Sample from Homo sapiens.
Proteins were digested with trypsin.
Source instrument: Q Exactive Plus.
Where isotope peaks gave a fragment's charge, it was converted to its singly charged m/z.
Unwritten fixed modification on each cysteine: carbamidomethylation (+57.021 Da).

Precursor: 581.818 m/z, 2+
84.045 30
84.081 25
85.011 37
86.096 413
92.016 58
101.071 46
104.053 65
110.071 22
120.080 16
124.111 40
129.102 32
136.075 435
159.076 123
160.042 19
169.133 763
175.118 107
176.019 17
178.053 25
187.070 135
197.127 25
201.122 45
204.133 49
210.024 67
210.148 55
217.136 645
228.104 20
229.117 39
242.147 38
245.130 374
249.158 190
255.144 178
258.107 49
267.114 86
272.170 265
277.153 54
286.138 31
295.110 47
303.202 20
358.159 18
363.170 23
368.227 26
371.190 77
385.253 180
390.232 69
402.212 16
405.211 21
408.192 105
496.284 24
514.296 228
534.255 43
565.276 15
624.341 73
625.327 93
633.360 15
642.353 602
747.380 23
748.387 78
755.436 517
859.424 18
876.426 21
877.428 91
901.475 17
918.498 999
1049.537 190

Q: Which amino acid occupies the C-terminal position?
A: It is arginine (R).

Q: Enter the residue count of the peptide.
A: Peptide length = 9 residues.

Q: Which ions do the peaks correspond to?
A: y1 +R at 175.118 | y2 +P at 272.170 | y3 +L at 385.253 | y4 +E at 514.296 | y5 +Q at 642.353 | y6 +L at 755.436 | y7 +Y at 918.498 | y8 +M at 1049.537 | b2 +LM at 245.130 | b3 +Y at 408.192 | y2-NH3 at 255.144 | y3-NH3 at 368.227 | y4-H2O at 496.284 | y5-H2O at 624.341 | y5-NH3 at 625.327 | y7-NH3 at 901.475 | a2 at 217.136 | LQ internal at 242.147 | YL-CO internal at 249.158 | QE internal at 258.107 | MY-CO internal at 267.114 | YL internal at 277.153 | MY internal at 295.110 | LQE internal at 371.190 | YLQ internal at 405.211 | YLQE internal at 534.255 | E-H2O immonium at 84.045 | L/I immonium at 86.096 | Q immonium at 101.071 | M immonium at 104.053 | Y immonium at 136.075

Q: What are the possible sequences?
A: LMYLQELPR (firm)

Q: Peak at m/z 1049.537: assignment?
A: m/z 1049.537, ion y8, the last 8 residues (MYLQELPR), charge 1+.